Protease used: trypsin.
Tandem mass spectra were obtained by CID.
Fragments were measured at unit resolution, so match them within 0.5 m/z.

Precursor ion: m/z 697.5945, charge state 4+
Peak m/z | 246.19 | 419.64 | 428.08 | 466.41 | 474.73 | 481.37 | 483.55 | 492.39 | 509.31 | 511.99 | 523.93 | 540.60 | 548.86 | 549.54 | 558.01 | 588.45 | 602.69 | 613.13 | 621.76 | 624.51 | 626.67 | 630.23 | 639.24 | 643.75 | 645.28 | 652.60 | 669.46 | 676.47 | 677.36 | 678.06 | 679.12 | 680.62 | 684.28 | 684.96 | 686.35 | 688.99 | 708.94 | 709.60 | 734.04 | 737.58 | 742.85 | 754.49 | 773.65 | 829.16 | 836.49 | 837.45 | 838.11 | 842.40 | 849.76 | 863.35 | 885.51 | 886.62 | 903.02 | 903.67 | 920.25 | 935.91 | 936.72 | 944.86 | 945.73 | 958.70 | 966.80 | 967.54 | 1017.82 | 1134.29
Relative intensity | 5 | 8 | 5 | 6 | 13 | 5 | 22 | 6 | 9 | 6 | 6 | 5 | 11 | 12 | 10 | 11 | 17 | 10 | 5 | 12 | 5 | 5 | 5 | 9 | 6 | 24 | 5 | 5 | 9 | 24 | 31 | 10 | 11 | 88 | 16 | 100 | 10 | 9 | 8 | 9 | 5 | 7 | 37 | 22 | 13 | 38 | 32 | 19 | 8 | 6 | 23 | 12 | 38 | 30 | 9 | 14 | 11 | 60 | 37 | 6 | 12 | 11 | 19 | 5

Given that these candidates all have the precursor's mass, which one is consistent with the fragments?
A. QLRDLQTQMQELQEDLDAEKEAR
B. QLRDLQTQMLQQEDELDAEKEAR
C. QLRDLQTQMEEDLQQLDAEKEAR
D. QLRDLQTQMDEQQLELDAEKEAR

The answer is QLRDLQTQMQELQEDLDAEKEAR, option A. Series b and y, matched ions: 24 for A, 20 for B, 17 for C and 16 for D.

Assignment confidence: 0.99
Assigned peaks: {"y2": 246.19, "y8(2+)": 466.41, "b8(2+)": 492.39, "y9(2+)": 523.93, "b9(2+)": 558.01, "y10(2+)": 588.45, "b10(2+)": 621.76, "y16(3+)": 645.28, "y11(2+)": 652.60, "b11-18(2+)": 677.36, "y17(3+)": 679.12, "b11(2+) or y6-17": 686.35, "y12(2+)": 708.94, "b12-18(2+)": 734.04, "b12(2+)": 742.85, "b6": 754.49, "y13(2+)": 773.65, "y14(2+)": 837.45, "y15(2+)": 903.02, "y17(2+)": 1017.82}